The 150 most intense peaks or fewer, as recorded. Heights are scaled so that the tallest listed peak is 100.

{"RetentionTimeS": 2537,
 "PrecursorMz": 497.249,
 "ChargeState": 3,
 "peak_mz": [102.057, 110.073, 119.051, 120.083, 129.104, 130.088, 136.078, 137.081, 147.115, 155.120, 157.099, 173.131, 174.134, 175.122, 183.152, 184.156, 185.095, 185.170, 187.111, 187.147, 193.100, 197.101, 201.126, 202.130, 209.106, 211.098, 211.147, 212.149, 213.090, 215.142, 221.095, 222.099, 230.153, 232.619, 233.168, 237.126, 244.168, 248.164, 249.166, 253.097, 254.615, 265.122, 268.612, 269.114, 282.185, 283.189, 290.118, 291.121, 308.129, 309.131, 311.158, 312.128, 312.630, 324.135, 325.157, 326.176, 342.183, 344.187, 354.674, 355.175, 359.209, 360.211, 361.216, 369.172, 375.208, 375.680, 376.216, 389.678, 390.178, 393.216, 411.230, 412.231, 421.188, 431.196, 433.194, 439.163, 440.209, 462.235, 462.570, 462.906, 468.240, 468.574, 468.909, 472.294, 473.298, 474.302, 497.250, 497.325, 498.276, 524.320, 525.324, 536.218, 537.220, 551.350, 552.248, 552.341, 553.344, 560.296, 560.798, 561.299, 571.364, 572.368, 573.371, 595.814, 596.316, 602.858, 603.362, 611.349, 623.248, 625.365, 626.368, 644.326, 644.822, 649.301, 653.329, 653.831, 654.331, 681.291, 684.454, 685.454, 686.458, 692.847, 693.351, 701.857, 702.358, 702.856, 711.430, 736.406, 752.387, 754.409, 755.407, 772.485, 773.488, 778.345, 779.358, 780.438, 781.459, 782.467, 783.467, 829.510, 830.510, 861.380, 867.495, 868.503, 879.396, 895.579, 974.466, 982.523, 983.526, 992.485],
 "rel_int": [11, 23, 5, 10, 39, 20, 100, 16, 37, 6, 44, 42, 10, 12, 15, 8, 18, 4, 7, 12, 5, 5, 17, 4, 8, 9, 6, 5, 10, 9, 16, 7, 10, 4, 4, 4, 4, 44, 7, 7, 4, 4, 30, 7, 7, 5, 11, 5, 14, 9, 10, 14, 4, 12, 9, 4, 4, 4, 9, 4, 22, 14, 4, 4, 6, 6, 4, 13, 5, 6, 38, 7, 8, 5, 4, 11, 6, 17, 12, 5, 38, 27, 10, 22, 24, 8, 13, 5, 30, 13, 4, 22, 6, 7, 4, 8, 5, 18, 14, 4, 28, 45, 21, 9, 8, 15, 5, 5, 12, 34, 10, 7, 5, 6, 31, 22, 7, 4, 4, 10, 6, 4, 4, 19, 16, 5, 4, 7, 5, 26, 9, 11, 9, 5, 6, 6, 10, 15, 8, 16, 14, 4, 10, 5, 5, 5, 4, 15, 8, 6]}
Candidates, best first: {"SPDAHDLETLYTK": "99%"}
PTMs: none
Molecular formula: C65H100N16O24
Explained intensity: 51%
From protein: Glutamyl-tRNA(Gln) amidotransferase subunit A (gatA, A0A1D2L951)
Protein positions: 331-343
Precursor neutral mass: 1488.725 Da
Ion assignments:
m/z 102.057: imm(E)
m/z 110.073: imm(H)
m/z 129.104: y1-H2O+
m/z 130.088: y1-NH3+
m/z 136.078: imm(Y)
m/z 137.081: imm(Y) M+1
m/z 147.115: y1+
m/z 157.099: a2+
m/z 185.095: b2+
m/z 230.153: y2-H2O+
m/z 248.164: y2+
m/z 249.166: y2+ M+1
m/z 254.615: b5++
m/z 312.128: b6++
m/z 312.630: b6++ M+1
m/z 324.135: DAH internal
m/z 326.176: LET-H2O internal
m/z 344.187: LET internal
m/z 393.216: y3-H2O+
m/z 411.230: y3+
m/z 412.231: y3+ M+1
m/z 421.188: PDAH internal
m/z 433.194: b8++
m/z 439.163: DAHD internal
m/z 468.240: y12+++
m/z 468.574: y12+++ M+1
m/z 468.909: y12+++ M+2
m/z 497.250: precursor+++
m/z 524.320: y4+
m/z 525.324: y4+ M+1
m/z 536.218: PDAHD internal
m/z 537.220: PDAHD internal M+1
m/z 560.296: y9++
m/z 560.798: y9++ M+1
m/z 561.299: y9++ M+2
m/z 595.814: y10++
m/z 596.316: y10++ M+1
m/z 623.248: b6+
m/z 625.365: y5+
m/z 626.368: y5+ M+1
m/z 644.326: y11-H2O++
m/z 644.822: y11-H2O++ M+1
m/z 649.301: PDAHDL internal
m/z 653.329: y11++
m/z 653.831: y11++ M+1
m/z 654.331: y11++ M+2
m/z 692.847: y12-H2O++
m/z 693.351: y12-H2O++ M+1
m/z 701.857: y12++
m/z 702.358: y12++ M+1
m/z 702.856: y12++ M+2
m/z 754.409: y6+
m/z 755.407: y6+ M+1
m/z 867.495: y7+
m/z 868.503: y7+ M+1
m/z 982.523: y8+
m/z 983.526: y8+ M+1
Likely co-fragmented peptide: YGSIVLPSR/2 at m/z 496.29, with y1+ 175.122, b2+ 221.095, b3+ 308.129, y3+ 359.209, y4+ 472.294, y5+ 571.364, y6+ 684.454

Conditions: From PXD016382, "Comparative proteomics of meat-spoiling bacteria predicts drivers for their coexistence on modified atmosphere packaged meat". Sample details: material: bacterial cells; medium: meat simulation medium; time: exponential growth phase. Digestion enzyme: trypsin. Fragmentation: HCD; instrument: Q Exactive HF-X.